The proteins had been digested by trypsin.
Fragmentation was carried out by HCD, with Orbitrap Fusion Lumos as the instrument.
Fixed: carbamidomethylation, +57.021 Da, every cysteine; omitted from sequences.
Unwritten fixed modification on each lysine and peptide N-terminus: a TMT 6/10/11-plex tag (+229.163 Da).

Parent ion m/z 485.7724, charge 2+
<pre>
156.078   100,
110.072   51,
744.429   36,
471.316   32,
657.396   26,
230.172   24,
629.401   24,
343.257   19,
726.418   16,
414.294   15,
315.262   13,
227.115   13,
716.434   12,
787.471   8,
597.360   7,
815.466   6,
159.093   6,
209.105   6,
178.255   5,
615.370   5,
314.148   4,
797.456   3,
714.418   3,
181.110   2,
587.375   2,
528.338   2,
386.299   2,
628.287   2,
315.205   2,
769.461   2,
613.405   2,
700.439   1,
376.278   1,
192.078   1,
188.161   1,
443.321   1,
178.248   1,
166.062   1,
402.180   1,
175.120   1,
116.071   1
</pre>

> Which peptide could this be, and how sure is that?
1) IAGWSAH	99%

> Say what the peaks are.
Imm-H: 110.072
y1: 156.078
Imm-W: 159.093
y2-18: 209.105
y2: 227.115
whole tag: 230.172
y3: 314.148
a1: 315.262
b1: 343.257
a2: 386.299
AGWS internal: 402.180
b2: 414.294
a3: 443.321
b3: 471.316
y6: 628.287
a4: 629.401
b4: 657.396
a5: 716.434
b5-18: 726.418
b5: 744.429
a6: 787.471
b6-18: 797.456
b6: 815.466

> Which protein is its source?
Citrate synthase (Dhaf_0903, B8FY79), residues 418 to 424.